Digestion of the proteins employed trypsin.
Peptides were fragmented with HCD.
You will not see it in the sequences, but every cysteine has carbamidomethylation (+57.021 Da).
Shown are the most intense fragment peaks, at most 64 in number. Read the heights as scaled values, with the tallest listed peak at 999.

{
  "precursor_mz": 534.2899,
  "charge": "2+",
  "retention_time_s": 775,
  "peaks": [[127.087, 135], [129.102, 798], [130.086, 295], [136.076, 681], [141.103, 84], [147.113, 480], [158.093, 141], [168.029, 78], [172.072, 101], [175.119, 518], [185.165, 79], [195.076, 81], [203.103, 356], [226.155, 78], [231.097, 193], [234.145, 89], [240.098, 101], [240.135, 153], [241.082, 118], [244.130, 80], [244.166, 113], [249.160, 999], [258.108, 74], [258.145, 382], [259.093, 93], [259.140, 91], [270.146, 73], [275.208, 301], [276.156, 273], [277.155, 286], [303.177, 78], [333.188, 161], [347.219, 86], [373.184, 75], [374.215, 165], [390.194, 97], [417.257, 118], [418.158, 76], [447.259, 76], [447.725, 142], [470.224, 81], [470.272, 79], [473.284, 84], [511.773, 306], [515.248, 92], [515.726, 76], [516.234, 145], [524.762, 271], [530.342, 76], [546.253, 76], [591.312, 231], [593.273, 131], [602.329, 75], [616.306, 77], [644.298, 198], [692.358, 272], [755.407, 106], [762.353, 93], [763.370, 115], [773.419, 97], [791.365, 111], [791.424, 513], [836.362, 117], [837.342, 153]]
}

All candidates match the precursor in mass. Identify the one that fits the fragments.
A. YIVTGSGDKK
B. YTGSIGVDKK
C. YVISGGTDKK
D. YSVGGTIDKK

Pick A, YIVTGSGDKK.

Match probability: 99%
Peak identities:
y1-H2O 129.102
y1-NH3 130.086
imm. Y 136.076
y1 147.113
internal-VTG-H2O 240.135
a2 249.160
internal-VTG 258.145
y2 275.208
b2 277.155
y4 447.259
y6 591.312
y7 692.358
y8-H2O 773.419
y8 791.424